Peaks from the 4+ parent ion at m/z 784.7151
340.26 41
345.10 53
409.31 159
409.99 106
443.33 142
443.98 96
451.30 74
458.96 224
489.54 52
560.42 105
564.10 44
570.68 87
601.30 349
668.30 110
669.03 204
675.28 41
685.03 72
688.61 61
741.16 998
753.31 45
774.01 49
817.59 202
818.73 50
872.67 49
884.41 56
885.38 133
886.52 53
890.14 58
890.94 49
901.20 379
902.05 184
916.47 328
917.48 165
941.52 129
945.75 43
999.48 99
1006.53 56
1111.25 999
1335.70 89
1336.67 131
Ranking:
#1 (+304.21)-IAAQEVPIEIK(+304.21)PVNPSPLSQLQR: good
Intensity explained: 54% | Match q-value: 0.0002 | Order not fixed by the main ion series: I1-A2, P7-E9, P12-V13, N14-R23
Fragment assignments: {"570.68": "y10^2", "1335.70": "y12", "668.30": "y12^2", "884.41": "y13^2", "941.52": "y14^2", "741.16": "y17^3", "774.01": "y18^3", "489.54": "b2", "560.42": "b3", "688.61": "b4", "817.59": "b5", "409.31": "b5^2", "916.47": "b6", "458.96": "b6^2", "685.03": "b10^2", "901.20": "b11^2", "999.48": "b13^2", "818.73": "b5 M+1", "917.48": "b6 M+1"}

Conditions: Species: Homo sapiens. Experimental condition: material: cultured cells; health: pancreatic ductal adenocarcinoma (KRAS mutant); extract: total peptides (global proteome); multiplexed conditions: SCH772984 1 uM vs vehicle (DMSO), 1 h and 24 h; fraction: 16. The proteins had been digested by trypsin. Recorded with CID fragmentation (instrument: Orbitrap Fusion Lumos). MS2 resolution: low (0.5 m/z tolerance).